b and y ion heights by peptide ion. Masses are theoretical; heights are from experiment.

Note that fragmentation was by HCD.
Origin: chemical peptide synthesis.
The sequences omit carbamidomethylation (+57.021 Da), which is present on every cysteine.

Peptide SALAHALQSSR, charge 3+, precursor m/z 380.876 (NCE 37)
> 159.08=0.200 [b2]
> 175.12=0.210 [y1]
> 262.15=0.060 [y2]
> 272.16=0.020 [b3]
> 349.18=0.200 [y3]
> 399.71=0.260 [y7++]
> 435.23=0.040 [y8++]
> 477.24=0.230 [y4]
> 480.26=0.020 [b5]
> 551.29=0.020 [b6]
> 590.33=0.570 [y5]
> 661.36=1.000 [y6]
> 798.42=0.120 [y7]
> 869.46=0.050 [y8]

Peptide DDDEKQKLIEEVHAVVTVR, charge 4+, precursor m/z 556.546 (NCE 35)
> 175.12=0.400 [y1]
> 231.06=0.680 [b2]
> 237.66=0.030 [y4++]
> 274.19=0.070 [y2]
> 287.19=0.020 [y5++]
> 322.71=0.010 [y6++]
> 346.09=0.350 [b3]
> 375.24=0.470 [y3]
> 391.24=0.980 [y7++]
> 417.91=0.040 [y11+++]
> 430.19=0.060 [b7++]
> 440.77=0.460 [y8++]
> 455.60=0.030 [y12+++]
> 474.30=1.000 [y4]
> 475.13=0.130 [b4]
> 486.74=0.350 [b8++]
> 498.30=0.070 [y13+++]
> 505.29=0.220 [y9++]
> 527.26=0.580 [b13+++]
> 540.99=0.020 [y14+++]
> 543.28=0.080 [b9++]
> 550.94=0.220 [b14+++]
> 569.81=0.710 [y10++]
> 573.37=0.750 [y5]
> 583.68=0.190 [y15+++]
> 603.23=0.040 [b5]
> 607.80=0.020 [b10++]
> 626.36=0.760 [y11++]
> 626.70=0.150 [y16+++]
> 644.41=0.780 [y6]
> 665.04=0.350 [y17+++]
> 672.32=0.100 [b11++]
> 682.90=0.240 [y12++]
> 703.38=0.100 [y18+++]
> 721.85=0.140 [b12++]
> 731.28=0.100 [b6]
> 746.95=0.080 [y13++]
> 781.47=0.250 [y7]
> 790.38=0.080 [b13++]
> 810.98=0.020 [y14++]
> 825.90=0.060 [b14++]
> 859.38=0.070 [b7]
> 875.44=0.020 [b15++]
> 880.54=0.040 [y8]
> 972.46=0.030 [b8]
> 1009.58=0.040 [y9]

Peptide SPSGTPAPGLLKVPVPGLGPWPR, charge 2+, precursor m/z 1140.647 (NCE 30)
> 175.12=0.060 [y1]
> 185.09=0.030 [b2]
> 272.17=0.060 [y2]
> 430.19=0.210 [b5]
> 598.28=0.200 [b7]
> 612.33=0.060 [y5]
> 842.01=0.390 [y16++]
> 865.44=0.080 [b10]
> 877.53=0.030 [y17++]
> 879.48=0.280 [y8]
> 926.05=0.810 [y18++]
> 978.55=0.080 [y9]
> 1005.09=0.140 [y20++]
> 1048.60=0.170 [y21++]
> 1075.60=1.000 [y10]
> 1097.13=0.070 [y22++]
> 1106.62=0.120 [b12]
> 1174.67=0.310 [y11]
> 1205.69=0.280 [b13]
> 1302.77=0.230 [y12]
> 1401.81=0.110 [b15]
> 1415.85=0.200 [y13]
> 1585.96=0.060 [y15]
> 1683.01=0.470 [y16]
> 1851.10=0.190 [y18]
> 1952.15=0.030 [y19]